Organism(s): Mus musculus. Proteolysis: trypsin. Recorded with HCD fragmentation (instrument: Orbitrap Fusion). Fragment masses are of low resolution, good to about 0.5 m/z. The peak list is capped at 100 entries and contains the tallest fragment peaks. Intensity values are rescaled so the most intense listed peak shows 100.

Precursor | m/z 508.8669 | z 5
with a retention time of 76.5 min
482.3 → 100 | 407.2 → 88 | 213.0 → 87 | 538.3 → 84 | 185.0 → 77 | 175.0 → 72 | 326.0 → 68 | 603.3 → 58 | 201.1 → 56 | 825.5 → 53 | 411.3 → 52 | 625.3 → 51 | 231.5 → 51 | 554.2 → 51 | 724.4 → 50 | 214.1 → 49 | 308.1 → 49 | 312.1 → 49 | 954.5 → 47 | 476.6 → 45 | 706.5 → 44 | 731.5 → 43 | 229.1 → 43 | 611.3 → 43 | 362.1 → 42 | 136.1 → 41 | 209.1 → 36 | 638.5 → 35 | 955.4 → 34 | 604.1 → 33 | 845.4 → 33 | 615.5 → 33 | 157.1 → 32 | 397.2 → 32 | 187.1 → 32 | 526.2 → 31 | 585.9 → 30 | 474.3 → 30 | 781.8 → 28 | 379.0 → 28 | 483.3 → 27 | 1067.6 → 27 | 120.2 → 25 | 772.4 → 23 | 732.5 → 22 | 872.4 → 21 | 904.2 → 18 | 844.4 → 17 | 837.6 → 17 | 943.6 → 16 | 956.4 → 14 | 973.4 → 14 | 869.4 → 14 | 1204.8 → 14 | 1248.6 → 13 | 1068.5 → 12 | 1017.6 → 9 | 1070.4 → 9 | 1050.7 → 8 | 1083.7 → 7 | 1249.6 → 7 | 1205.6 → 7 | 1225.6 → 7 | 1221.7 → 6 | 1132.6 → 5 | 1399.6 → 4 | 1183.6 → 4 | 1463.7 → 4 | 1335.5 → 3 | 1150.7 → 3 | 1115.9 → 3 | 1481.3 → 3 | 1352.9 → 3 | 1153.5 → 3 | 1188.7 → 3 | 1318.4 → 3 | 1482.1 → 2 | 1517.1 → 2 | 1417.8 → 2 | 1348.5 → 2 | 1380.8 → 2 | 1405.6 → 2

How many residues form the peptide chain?
Length: 22 residues.

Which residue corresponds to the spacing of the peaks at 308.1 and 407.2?
The gap equals 99.1 and corresponds to valine (V), which has a residue mass of 99.1.

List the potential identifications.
{"GLHVM[Oxidation]VPDIVQMHIETLEAVHR": "high, 98%"}

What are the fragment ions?
mz,ion
175.0,y1
308.1,b3
312.1,y2
407.2,b4
411.3,y3
482.3,y4
483.3,y4 isotope
554.2,b5
603.3,b11++
611.3,y5
724.4,y6
781.8,y13++
825.5,y7
954.5,y8
955.4,y8 isotope
1067.6,y9
1068.5,y9 isotope
1183.6,b21++
1188.7,b11-NH3
1204.8,y10
1205.6,b11
1335.5,y11
1463.7,y12

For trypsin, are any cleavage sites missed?
Missed cleavages: none.

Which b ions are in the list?
b3, b4, b5, b11 and b21.

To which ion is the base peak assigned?
m/z 482.3 is due to y4, that is, the last 4 residues (AVHR), charge 1+.

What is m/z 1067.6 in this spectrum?
mz=1067.6; ion=y9; description=the last 9 residues (IETLEAVHR), charge 1+